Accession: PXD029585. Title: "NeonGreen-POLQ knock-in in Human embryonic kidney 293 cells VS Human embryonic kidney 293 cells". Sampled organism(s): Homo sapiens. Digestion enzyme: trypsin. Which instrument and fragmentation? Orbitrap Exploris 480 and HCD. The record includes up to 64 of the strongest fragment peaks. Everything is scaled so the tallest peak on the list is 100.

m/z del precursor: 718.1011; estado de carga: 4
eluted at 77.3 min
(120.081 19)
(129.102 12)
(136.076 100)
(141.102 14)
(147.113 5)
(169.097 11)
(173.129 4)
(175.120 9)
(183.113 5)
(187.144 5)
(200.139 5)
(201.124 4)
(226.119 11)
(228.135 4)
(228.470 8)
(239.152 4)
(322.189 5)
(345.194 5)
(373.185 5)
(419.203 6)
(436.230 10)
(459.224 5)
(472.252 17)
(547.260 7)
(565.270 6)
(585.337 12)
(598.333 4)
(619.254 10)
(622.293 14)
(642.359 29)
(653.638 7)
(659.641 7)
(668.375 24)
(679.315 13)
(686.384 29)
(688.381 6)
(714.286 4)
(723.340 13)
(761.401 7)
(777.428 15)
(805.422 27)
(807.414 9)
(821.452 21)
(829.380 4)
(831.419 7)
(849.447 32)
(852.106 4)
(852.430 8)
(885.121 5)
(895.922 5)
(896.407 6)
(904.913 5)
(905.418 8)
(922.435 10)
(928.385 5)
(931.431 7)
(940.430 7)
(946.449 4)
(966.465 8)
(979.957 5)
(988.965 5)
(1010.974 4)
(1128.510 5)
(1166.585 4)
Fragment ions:
m/z 175.12: y1 +R
m/z 322.19: y2 +F
m/z 436.23: y3 +N
m/z 565.27: y4 +E
m/z 622.29: y5 +G
m/z 723.34: y6 +T
m/z 966.47: y8 +DK
m/z 1166.59: y10 +SI
m/z 1010.97: y18^2
m/z 472.25: b4
m/z 585.34: b5 +I
m/z 686.38: b6 +T
m/z 849.45: b7 +Y
m/z 895.92: b16^2
m/z 419.20: y3-NH3
m/z 547.26: y4-H2O
m/z 239.15: b2-NH3
m/z 120.08: b2-NH3^2
m/z 668.38: b6-H2O
m/z 821.45: a7
m/z 141.10: int(PA-CO)
m/z 169.10: int(PA)
m/z 173.13: int(IS-CO)
m/z 183.11: int(IS-H2O)
m/z 201.12: int(IS)
m/z 226.12: int(PAG)
m/z 373.19: int(RTD)
m/z 136.08: Y immonium
Proposed sequence: VRTDITYPAGFMDVISIDKTGENFR with an aluminium ion in place of three protons (+23.958 Da); the site is not settled
Confidence in the match: good
Protein: Small ribosomal subunit protein eS4, X isoform (RPS4X, P62701)
Species: Homo sapiens
Precursor neutral mass: 2868.375 Da